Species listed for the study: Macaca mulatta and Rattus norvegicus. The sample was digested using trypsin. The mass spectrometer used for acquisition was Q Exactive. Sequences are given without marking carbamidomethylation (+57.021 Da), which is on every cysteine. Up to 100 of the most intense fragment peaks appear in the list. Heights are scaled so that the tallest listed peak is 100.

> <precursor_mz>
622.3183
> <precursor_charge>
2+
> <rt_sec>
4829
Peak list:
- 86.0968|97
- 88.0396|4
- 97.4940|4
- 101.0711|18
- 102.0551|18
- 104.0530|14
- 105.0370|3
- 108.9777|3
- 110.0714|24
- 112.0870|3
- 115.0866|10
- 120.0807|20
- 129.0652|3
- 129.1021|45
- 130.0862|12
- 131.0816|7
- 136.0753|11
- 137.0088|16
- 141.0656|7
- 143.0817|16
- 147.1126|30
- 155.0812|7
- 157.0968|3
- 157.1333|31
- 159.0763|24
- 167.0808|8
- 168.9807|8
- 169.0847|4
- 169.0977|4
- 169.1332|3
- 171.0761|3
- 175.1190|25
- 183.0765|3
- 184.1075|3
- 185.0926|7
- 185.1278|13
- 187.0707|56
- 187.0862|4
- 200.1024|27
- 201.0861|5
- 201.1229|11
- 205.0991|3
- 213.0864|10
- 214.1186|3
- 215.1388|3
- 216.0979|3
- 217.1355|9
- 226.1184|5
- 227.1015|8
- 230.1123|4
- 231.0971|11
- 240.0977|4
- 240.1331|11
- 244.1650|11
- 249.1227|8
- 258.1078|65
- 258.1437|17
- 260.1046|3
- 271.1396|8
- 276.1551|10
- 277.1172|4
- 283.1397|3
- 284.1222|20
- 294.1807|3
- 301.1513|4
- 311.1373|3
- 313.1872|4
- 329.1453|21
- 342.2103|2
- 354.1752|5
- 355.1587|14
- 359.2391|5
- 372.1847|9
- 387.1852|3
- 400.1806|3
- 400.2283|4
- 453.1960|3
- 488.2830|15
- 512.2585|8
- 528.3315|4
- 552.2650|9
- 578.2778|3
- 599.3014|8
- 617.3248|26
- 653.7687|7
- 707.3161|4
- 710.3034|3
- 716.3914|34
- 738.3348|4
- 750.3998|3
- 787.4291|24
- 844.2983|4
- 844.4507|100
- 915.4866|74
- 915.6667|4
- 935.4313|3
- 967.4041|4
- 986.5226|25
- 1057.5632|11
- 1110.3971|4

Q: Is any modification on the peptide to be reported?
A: Reportable modification: yes; deamidation on Q9.

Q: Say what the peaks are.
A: y1 +R at 175.1190 | y3 +LA at 359.2391 | y4 +E at 488.2830 | y5 +Q[Deamidated] at 617.3248 | y6 +V at 716.3914 | y7 +A at 787.4291 | y8 +G at 844.4507 | y9 +A at 915.4866 | y10 +A at 986.5226 | y11 +A at 1057.5632 | b2 +GE at 187.0707 | b3 +A at 258.1078 | b4 +A at 329.1453 | b5 +A at 400.1806 | y3-NH3 at 342.2103 | b3-H2O at 240.0977 | b4-H2O at 311.1373 | b9-H2O at 738.3348 | a2 at 159.0763 | a3 at 230.1123 | a4 at 301.1513 | a5 at 372.1847 | internal AG-CO at 101.0711 | internal AA-CO at 115.0866 | internal AG at 129.0652 | internal AA at 143.0817 | internal LA-CO at 157.1333 | internal EA-H2O at 183.0765 | internal LA at 185.1278 | internal AAG at 200.1024 | internal EA at 201.0861 | internal AAA at 214.1186 | internal AAAG at 271.1396 | imm L/I at 86.0968 | imm E at 102.0551 | imm R-NH3 at 112.0870

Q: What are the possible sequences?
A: GEAAAGAVQ[Deamidated]ELAR
Estimated confidence: 99%
Next best: n/a

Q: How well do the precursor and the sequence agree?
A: Compared with the calculated m/z (622.3175), the error amounts to +1.3 ppm.